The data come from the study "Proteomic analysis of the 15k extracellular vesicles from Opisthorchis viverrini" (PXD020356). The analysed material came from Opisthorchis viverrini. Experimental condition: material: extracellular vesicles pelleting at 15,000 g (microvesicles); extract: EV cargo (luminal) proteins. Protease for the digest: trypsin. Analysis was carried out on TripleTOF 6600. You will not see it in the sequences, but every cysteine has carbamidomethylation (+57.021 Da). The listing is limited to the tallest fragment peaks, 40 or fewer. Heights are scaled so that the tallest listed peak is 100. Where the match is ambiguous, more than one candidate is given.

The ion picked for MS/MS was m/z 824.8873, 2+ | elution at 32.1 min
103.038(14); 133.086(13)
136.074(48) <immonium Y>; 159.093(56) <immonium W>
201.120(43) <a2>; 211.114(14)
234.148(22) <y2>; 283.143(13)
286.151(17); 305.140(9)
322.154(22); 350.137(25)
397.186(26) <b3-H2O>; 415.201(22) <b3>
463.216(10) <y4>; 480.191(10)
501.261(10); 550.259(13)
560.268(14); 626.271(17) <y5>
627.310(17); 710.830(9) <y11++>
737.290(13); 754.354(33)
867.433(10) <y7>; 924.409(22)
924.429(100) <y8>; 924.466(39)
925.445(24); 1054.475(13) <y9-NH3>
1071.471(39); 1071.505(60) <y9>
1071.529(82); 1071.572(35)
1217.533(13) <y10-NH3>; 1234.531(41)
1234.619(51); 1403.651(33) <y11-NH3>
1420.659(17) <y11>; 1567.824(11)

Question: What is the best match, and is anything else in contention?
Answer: EVWYFGLQYNDSK
Probability: 99%